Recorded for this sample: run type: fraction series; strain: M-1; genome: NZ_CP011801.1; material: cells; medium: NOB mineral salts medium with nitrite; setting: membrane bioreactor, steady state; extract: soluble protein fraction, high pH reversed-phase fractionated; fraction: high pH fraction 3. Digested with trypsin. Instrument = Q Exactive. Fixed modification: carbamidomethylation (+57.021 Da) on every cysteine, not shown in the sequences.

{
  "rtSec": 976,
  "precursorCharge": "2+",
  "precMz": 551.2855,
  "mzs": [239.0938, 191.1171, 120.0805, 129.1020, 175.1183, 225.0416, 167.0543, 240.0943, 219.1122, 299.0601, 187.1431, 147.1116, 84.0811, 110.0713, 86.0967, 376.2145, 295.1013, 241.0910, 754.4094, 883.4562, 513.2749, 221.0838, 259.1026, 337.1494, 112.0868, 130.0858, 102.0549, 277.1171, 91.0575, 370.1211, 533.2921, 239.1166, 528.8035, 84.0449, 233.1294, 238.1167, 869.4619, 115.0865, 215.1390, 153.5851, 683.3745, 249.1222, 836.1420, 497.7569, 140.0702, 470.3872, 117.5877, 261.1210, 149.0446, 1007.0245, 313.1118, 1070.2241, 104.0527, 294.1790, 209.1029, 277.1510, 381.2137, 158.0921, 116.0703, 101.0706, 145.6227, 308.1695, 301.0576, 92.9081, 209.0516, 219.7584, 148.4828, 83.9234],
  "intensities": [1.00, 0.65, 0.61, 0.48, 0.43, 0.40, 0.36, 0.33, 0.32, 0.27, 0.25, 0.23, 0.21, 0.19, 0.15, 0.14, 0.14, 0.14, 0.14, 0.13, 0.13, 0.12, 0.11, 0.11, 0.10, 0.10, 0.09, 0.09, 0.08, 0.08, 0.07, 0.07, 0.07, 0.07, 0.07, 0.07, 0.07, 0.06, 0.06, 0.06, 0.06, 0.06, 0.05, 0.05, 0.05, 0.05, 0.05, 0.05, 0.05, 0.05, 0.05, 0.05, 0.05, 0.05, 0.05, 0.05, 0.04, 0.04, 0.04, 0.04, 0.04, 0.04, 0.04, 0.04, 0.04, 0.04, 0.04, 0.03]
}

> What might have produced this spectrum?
{"AFEAAVHAGTK": "near certain, 99%"}

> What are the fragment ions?
84.0449: imm. E-H2O
84.0811: imm. K-NH3
102.0549: imm. E
110.0713: imm. H
120.0805: imm. F
129.1020: y1-H2O
130.0858: y1-NH3
147.1116: y1
191.1171: a2
219.1122: b2
308.1695: internal AVH
376.2145: y4
513.2749: y5
683.3745: y7
754.4094: y8
883.4562: y9

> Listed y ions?
y1, y4, y5, y7, y8 and y9.